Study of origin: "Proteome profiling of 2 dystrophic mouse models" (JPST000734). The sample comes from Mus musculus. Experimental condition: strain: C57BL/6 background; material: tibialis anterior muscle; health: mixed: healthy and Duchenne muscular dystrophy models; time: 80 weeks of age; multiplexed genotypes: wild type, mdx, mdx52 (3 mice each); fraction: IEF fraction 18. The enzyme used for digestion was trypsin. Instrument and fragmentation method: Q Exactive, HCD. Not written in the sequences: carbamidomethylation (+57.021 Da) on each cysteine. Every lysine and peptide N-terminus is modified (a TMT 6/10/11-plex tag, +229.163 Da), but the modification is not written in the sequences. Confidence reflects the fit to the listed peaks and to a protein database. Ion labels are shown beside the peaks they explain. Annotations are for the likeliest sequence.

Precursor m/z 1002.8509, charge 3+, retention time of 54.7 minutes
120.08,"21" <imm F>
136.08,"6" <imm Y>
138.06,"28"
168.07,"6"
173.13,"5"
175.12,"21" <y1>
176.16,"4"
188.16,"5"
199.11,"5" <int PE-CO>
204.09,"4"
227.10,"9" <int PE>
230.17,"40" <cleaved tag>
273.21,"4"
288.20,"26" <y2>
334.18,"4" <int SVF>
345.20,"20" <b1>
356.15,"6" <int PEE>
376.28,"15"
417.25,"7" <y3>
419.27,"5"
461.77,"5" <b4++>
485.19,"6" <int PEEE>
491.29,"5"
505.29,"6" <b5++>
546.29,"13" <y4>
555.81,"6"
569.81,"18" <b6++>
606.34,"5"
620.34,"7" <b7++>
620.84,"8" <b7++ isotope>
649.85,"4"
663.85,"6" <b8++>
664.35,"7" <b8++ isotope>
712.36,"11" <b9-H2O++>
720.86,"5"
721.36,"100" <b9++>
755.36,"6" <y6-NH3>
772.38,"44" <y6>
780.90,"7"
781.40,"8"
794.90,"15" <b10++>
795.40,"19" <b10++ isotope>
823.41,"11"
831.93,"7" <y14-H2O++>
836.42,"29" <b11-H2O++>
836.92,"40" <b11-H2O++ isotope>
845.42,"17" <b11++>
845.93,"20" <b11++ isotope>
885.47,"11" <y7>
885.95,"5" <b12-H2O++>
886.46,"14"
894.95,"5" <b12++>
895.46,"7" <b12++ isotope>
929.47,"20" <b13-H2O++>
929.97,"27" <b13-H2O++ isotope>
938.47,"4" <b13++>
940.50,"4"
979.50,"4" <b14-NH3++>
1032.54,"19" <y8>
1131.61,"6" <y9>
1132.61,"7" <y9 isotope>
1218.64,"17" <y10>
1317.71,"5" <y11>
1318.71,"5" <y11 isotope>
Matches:
1. N(deam)KYGSETSDFTVSVFIPEEELR (prob. 0.99)
Mods: deamidation on N1
Monoisotopic mass: 3005.5275 Da
Precursor mass error: +1.1 ppm
Bond coverage: 18 of 21
Neutral mass: 3005.531 Da